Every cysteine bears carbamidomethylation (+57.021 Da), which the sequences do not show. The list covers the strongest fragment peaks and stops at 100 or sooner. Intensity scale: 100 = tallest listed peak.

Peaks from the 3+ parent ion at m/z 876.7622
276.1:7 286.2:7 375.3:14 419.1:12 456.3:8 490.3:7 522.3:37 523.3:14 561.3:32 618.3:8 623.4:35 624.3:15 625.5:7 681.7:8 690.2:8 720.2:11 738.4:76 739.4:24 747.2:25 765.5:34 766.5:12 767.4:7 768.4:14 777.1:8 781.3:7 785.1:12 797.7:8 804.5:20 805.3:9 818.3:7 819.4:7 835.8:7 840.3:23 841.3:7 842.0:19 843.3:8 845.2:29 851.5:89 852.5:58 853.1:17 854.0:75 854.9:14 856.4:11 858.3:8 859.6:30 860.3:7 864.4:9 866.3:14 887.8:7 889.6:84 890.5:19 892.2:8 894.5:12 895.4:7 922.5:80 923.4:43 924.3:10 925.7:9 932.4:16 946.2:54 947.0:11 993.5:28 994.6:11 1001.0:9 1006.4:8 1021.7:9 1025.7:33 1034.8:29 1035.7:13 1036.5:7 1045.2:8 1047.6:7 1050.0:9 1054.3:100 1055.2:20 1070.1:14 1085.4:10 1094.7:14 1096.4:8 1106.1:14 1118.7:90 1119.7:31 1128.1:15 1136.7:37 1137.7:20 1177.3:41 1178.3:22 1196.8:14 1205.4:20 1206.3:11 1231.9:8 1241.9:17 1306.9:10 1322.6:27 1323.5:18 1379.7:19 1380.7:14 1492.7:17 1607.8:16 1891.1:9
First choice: SMAEAAGFQ(deam)VTDLGIDVAIDTFVEK - firm
Modified residues: deamidation on Q9 | Theoretical neutral mass: 2627.2677 Da | Matched intensity: 72% | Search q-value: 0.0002 | Source protein: Quaternary-amine-specific corrinoid protein (mtqC, P0DX07) | Protein positions: 112-136 | Protein's organism: Eubacterium limosum | Neutral mass: 2627.265 Da
Fragment annotation:
276.1: y2
375.3: y3
522.3: y4
623.4: y5
738.4: y6
851.5: y7
922.5: y8
1021.7: y9
1136.7: y10
768.4: y14++
818.3: y15++
932.4: y17++
1006.4: y18++
1034.8: y19++
1070.1: y20++
419.1: b4
490.3: b5
561.3: b6
618.3: b7
765.5: b8
894.5: b9
993.5: b10
1322.6: b13
1379.7: b14
690.2: b14++
1492.7: b15
747.2: b15++
1607.8: b16
804.5: b16++
854.0: b17++
889.6: b18++
1891.1: b19
946.2: b19++
1054.3: b21++
1177.3: b23++
1241.9: b24++
1025.7: y19-H2O++
1196.8: y23-H2O++
1045.2: b21-H2O++
1118.7: b22-H2O++
523.3: y4 isotope
624.3: y5 isotope
739.4: y6 isotope
766.5: b8 isotope
852.5: y7 isotope
895.4: b9 isotope
923.4: y8 isotope
994.6: b10 isotope
1137.7: y10 isotope
1323.5: b13 isotope
1380.7: b14 isotope

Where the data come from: organism=Eubacterium limosum. Cells lysed (RIPA, urea/thiourea), TCA precipitated, reduced, alkylated, trypsin digested; online 2D LC (high-pH C18 in 8 fractions, then low-pH C18) on Orbitrap Fusion, data-dependent MS/MS. Experimental condition: strain: ATCC 8486; genome: CP019962.1; material: cells; treatment: gamma-butyrobetaine as growth substrate; dose: 50 mM; medium: defined anaerobic low salt medium. The proteins had been digested by trypsin. MS instrument: Orbitrap Fusion. The fragment scans are low resolution (about ±0.5 m/z).